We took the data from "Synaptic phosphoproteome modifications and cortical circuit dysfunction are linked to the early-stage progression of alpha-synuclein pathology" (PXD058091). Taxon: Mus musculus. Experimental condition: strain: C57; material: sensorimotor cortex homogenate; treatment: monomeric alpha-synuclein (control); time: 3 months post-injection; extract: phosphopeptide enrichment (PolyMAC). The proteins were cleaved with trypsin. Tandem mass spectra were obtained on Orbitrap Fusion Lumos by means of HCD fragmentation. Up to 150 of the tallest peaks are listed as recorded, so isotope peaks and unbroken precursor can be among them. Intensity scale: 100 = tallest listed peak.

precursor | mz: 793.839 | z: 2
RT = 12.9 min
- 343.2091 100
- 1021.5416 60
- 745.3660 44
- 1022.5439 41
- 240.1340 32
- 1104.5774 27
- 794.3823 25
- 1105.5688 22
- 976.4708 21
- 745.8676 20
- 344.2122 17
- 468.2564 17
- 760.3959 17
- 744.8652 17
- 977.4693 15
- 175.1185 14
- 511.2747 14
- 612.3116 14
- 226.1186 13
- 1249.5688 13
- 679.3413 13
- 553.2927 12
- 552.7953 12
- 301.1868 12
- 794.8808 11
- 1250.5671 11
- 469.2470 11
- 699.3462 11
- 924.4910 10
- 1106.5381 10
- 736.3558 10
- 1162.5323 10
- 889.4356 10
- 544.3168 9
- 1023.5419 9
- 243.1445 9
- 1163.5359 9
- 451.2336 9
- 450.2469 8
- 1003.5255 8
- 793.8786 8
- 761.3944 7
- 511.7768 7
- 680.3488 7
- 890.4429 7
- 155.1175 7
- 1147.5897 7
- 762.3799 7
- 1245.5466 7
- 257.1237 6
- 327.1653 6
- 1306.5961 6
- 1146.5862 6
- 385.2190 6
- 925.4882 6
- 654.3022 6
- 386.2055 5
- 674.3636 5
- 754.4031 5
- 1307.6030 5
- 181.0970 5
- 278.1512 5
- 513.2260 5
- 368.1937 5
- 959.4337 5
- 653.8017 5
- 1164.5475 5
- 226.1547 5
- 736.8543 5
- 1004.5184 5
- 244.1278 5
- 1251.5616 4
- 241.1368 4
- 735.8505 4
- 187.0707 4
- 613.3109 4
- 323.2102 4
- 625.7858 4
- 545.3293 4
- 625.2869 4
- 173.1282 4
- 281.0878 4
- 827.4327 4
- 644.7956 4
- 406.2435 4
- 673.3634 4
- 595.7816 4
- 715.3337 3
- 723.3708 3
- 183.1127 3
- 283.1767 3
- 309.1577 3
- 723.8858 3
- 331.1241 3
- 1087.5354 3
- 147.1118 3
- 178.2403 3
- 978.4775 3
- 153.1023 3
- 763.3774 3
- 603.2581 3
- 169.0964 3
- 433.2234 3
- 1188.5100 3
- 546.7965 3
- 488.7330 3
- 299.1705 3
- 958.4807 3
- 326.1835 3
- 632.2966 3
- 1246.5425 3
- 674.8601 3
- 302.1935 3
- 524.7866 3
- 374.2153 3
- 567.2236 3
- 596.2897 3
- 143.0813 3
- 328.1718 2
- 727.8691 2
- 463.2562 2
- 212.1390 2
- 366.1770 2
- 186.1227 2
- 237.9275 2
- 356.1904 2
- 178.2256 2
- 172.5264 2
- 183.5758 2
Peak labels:
- y1, 147.1118
- y3, 301.1868
- y5, 544.3168
- y6, 673.3634
- y7, 760.3959
- y8, 889.4356
- y9, 976.4708
- y9++, 488.7330
- y11, 1162.5323
- y12, 1249.5688
- y12++, 625.2869
- y13, 1306.5961
- y13++, 653.8017
- b2, 281.0878
- y2-H2O, 186.1227
- y3-H2O, 283.1767
- y9-NH3, 959.4337
- y13-H2O++, 644.7956
- b2-H3PO4, 183.1127
- b3-H3PO4, 240.1340
- b4-H3PO4, 327.1653
- b6-H3PO4, 513.2260
- b12-H3PO4, 1188.5100
- int. GSGE, 331.1241
- b3-H3PO4 13C, 241.1368
- y3 13C, 302.1935
- b4-H3PO4 13C, 328.1718
- y12++ 13C, 625.7858
- y13++ 13C, 654.3022
- y7 13C, 761.3944
- y8 13C, 890.4429
- y9 13C, 977.4693
- y9 13C2, 978.4775
- y11 13C, 1163.5359
- y11 13C2, 1164.5475
- y12 13C, 1250.5671
- y12 13C2, 1251.5616
- y13 13C, 1307.6030
Possible peptides:
- S[Phospho]LGSGESESESRPGK	99%
Mods: phosphorylation on S1 | Elemental formula: C59H100N19O30P | Cleavages seen: 10 of 14 | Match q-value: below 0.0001 | From protein: Regulator of G-protein signaling 14 (Rgs14, P97492) | Stretches of unproven order: S1-L2, G5-E6, S11-R12, P13-G14